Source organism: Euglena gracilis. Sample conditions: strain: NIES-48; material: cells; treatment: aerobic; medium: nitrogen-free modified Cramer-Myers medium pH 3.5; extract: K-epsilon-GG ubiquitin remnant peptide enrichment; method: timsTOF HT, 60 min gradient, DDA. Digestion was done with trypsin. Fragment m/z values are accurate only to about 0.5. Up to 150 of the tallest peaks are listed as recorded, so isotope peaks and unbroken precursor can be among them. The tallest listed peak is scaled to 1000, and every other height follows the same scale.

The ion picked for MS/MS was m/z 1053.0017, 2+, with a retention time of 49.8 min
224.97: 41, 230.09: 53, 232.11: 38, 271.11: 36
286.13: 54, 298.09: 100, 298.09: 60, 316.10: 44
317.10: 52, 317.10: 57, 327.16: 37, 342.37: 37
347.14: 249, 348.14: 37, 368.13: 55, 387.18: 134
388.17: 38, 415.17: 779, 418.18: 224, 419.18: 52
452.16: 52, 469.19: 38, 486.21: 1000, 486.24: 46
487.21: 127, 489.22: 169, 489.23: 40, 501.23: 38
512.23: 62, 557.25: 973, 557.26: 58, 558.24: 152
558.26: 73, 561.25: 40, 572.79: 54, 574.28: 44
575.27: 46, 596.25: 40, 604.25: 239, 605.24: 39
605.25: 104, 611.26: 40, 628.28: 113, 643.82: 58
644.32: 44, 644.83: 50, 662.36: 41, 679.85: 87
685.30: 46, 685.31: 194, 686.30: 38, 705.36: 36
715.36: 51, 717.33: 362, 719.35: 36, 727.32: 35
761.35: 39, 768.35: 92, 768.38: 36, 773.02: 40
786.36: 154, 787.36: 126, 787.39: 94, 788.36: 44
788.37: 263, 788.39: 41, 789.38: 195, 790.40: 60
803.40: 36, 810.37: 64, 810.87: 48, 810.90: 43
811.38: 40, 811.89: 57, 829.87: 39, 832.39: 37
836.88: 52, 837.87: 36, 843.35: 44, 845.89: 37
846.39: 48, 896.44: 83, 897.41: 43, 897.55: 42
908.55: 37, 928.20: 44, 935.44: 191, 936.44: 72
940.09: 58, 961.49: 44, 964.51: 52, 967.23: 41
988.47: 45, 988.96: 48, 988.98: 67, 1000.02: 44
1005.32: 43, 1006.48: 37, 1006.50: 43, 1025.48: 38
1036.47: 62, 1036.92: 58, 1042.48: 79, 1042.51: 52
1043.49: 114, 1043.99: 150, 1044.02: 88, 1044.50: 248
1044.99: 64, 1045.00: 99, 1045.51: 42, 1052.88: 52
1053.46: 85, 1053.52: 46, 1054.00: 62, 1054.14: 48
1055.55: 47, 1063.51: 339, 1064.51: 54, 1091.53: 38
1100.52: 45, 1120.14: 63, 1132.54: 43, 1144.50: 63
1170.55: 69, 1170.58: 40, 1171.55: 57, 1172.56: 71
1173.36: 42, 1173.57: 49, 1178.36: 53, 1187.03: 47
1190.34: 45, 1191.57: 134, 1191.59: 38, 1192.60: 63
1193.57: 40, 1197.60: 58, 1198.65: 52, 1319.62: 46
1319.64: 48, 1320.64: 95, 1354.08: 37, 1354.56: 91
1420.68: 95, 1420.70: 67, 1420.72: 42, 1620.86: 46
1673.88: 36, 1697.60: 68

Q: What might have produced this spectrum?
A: (+42.01)-SWVAAQTQQGAFALDAADGR 99%

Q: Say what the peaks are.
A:
232.11: y2
298.09: b2-18
316.10: b2
347.14: y3
387.18: a3
415.17: b3
418.18: y4
419.18: y4+i
486.21: b4
489.22: y5
557.25: b5
604.25: y6
605.24: y6+i
685.31: b6
686.30: b6+i
717.33: y7
768.35: b7-18
786.36: b7
788.37: y8
896.44: b8-18
935.44: y9
936.44: y9+i
1006.50: y10
1025.48: b9-17
1042.48: b9
1043.99: precursor-18(2+)
1063.51: y11
1064.51: y11+i
1170.55: b11
1191.57: y12
1319.64: y13
1420.68: y14

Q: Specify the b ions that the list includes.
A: b2, b3, b4, b5, b6, b7, b9 and b11.

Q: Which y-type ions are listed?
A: y2, y3, y4, y5, y6, y7, y8, y9, y10, y11, y12, y13 and y14.

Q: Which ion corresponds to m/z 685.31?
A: The ion observed at m/z 685.31 is b6. It represents the first 6 residues (SWVAAQ), charge 1+.

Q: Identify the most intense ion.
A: m/z 486.21 is assigned as b4, that is, the first 4 residues (SWVA), charge 1+.